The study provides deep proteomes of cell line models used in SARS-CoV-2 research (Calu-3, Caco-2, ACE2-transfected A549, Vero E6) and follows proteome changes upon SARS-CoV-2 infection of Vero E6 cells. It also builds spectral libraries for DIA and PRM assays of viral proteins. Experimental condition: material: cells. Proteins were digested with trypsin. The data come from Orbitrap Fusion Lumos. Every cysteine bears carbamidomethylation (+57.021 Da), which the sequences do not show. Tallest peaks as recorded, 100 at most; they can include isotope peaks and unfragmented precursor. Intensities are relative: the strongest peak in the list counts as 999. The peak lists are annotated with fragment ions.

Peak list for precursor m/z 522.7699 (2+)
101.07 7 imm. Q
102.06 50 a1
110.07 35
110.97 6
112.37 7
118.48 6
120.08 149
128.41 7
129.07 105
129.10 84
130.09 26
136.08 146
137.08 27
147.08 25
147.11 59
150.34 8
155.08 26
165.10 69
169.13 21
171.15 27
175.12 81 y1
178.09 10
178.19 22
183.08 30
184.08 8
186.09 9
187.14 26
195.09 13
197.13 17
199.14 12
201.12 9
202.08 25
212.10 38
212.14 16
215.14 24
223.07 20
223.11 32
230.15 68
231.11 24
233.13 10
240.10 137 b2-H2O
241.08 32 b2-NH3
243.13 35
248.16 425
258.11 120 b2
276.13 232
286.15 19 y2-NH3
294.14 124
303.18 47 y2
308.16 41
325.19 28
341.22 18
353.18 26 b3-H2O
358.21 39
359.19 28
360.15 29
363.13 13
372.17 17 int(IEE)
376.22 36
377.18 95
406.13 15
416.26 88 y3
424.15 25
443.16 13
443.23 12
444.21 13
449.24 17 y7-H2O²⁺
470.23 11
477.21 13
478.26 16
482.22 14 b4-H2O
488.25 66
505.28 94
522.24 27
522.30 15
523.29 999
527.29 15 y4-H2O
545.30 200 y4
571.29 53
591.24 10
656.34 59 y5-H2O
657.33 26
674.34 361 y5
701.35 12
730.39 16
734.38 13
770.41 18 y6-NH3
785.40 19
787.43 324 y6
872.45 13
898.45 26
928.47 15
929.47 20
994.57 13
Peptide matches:
  EQIEELQR | confident, 99%
Molecular formula: C43H73N13O17; Calculated monoisotopic mass: 1043.5247 Da; Intensity explained: 29%; Bonds covered: 6 of 7; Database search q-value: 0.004; Neutral mass: 1043.525 Da